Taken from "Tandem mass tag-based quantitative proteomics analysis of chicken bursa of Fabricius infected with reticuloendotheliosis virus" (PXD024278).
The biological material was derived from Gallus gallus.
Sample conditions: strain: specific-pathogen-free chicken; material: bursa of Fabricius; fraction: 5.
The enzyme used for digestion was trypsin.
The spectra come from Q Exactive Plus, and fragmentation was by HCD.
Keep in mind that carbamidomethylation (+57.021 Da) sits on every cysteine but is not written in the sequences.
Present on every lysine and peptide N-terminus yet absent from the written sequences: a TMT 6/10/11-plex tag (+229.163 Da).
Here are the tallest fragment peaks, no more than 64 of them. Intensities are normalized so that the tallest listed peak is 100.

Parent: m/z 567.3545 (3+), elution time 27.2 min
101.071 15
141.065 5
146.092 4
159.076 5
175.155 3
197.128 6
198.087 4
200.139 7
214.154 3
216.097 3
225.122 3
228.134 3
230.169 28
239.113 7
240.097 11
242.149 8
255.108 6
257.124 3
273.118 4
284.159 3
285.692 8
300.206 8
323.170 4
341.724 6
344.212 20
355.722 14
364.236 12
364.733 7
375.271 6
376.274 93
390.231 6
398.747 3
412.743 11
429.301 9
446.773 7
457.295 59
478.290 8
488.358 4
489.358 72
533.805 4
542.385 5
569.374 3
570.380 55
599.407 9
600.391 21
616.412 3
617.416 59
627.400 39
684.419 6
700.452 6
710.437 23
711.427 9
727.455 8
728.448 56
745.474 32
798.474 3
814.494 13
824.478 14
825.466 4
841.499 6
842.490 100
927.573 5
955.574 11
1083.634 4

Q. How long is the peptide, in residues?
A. 11 residues long.

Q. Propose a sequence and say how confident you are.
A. NLLGTNIQQLK (near certain)

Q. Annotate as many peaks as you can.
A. y1 at 376.274 | y2 at 489.358 | y3 at 617.416 | y4 at 745.474 | b1 at 344.212 | b2 at 457.295 | b3 at 570.380 | b4 at 627.400 | b5 at 728.448 | b6 at 842.490 | b7 at 955.574 | b8 at 1083.634 | y3-H2O at 599.407 | y3-NH3 at 600.391 | y6-NH3++ at 478.290 | b5-H2O at 710.437 | b5-NH3 at 711.427 | b6-H2O at 824.478 | b6-NH3 at 825.466 | a2 at 429.301 | a3 at 542.385 | a5 at 700.452 | a6 at 814.494 | a7 at 927.573 | int(GT-H2O) at 141.065 | int(GT) at 159.076 | int(TN-H2O) at 198.087 | int(NI-CO) at 200.139 | int(IQ-CO) at 214.154 | int(TN) at 216.097 | int(NI) at 228.134 | int(IQ) at 242.149 | int(GTN-H2O) at 255.108 | int(QQ) at 257.124 | int(GTN) at 273.118 | immonium Q at 101.071 | intact tag at 230.169

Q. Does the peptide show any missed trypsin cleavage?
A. Count: 0.

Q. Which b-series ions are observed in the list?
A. b1, b2, b3, b4, b5, b6, b7 and b8.